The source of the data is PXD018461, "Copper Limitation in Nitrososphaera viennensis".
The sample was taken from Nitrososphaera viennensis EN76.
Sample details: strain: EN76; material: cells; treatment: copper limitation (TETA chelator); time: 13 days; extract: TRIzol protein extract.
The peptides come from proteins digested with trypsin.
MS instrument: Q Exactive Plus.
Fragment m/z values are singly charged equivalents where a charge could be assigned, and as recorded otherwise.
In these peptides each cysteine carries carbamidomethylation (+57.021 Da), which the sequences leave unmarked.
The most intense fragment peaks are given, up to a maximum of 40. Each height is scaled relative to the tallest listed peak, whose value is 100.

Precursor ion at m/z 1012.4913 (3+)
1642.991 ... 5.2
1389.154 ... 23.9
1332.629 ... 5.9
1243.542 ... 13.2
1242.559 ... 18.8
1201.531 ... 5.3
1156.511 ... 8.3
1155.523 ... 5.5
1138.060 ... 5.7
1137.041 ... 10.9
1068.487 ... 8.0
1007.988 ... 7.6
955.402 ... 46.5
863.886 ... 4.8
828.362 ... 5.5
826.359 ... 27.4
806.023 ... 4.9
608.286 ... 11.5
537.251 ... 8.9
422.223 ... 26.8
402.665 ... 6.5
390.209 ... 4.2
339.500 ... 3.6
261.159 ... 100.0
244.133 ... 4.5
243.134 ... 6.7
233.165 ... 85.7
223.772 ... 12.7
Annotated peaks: 422.223 is y4 | 537.251 is y5 | 608.286 is y6 | 826.359 is y8 | 955.402 is y9 | 1068.487 is y10 | 1155.523 is y11 | 1242.559 is y12 | 261.159 is b2 | 233.165 is a2 | 243.134 is int(LE)
First choice: LFLENFEEPRELYISSIESMADSSTK - 90%
Monoisotopic mass: 3034.4481 Da
Explained intensity: 72%
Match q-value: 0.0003
From protein: Peptidase M3A/M3B catalytic domain-containing protein (NVIE_007480, A0A060HN31)